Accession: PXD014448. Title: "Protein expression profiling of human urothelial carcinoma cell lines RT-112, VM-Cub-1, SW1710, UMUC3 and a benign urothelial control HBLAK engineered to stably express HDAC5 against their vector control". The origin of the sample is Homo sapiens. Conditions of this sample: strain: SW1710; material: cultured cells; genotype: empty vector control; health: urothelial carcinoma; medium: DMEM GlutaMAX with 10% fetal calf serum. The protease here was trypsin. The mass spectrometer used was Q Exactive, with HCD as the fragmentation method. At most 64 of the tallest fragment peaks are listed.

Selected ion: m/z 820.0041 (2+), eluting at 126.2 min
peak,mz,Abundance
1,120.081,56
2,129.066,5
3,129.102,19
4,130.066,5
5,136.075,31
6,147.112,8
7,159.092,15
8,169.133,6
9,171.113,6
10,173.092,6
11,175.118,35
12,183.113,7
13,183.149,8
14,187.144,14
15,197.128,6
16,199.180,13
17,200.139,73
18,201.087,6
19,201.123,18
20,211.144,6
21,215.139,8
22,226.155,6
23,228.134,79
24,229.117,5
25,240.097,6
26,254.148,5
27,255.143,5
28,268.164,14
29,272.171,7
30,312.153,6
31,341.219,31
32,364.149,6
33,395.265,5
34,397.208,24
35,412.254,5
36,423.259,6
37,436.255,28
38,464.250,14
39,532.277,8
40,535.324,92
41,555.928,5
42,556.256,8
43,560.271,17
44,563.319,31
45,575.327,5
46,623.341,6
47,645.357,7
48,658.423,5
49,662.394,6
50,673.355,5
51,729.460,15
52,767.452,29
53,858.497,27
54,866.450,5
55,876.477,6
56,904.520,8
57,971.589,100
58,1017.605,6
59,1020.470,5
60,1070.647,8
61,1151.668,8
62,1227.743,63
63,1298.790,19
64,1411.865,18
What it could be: {"[Carbamidomethyl]-AVLAPLIALVYSVPR": "90%"}
Calculated monoisotopic mass: 1637.9869 Da
Error: +4.1 ppm
Explained intensity: 35%
Bonds covered: 8 of 14
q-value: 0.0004
Protein: Thioredoxin-related transmembrane protein 2 (TMX2, Q9Y320)
Position in protein: 2-16
Species: Homo sapiens
Matched peaks: 175.12 y1; 272.17 y2; 904.52 y8; 1017.61 y9; 1227.74 y11; 1298.79 y12; 1411.87 y13; 129.07 b1; 228.13 b2; 341.22 b3; 412.25 b4; 255.14 y2-NH3; 200.14 a2; 395.27 LAPL internal; 136.08 imm. Y